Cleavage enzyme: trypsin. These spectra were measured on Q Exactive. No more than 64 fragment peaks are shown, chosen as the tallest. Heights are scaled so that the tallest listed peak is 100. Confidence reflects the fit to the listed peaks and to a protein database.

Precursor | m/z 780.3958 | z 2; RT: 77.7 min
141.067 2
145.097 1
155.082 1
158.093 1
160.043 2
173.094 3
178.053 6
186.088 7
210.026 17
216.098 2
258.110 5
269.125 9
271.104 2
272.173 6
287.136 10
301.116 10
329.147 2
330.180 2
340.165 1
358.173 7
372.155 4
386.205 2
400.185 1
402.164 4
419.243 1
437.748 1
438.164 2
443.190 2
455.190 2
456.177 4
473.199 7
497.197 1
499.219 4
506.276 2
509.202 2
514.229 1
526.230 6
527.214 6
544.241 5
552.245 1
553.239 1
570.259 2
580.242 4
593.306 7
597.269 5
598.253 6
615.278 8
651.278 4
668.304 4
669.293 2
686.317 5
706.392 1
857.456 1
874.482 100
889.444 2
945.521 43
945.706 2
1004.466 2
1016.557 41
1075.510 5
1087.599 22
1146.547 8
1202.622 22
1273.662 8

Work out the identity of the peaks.
a2: 145.097
b2-H2O: 155.082
y1-NH3: 158.093
b2: 173.094
internal NA: 186.088
internal TN: 216.098
internal ADA: 258.110
b3-H2O: 269.125
y2: 272.173
b3: 287.136
internal NAD: 301.116
internal ADAA: 329.147
a4: 330.180
b4-H2O: 340.165
b4: 358.173
internal NADA: 372.155
internal TNAD: 402.164
y3: 419.243
y8++: 437.748
b5-H2O: 455.190
b5-NH3: 456.177
b5: 473.199
y4: 506.276
b6-H2O: 526.230
b6-NH3: 527.214
b6: 544.241
y5: 593.306
b7-H2O: 597.269
b7-NH3: 598.253
b7: 615.278
b8-H2O: 668.304
b8-NH3: 669.293
b8: 686.317
y6: 706.392
y8-NH3: 857.456
y8: 874.482
y9: 945.521
y10: 1016.557
y11: 1087.599
y12: 1202.622
y13: 1273.662

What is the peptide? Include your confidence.
1) ATNADAAAPALSSFPR - confident

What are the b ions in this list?
b2, b3, b4, b5, b6, b7 and b8.

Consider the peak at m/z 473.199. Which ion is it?
m/z 473.199 corresponds to b5, i.e. the first 5 residues (ATNAD), charge 1+.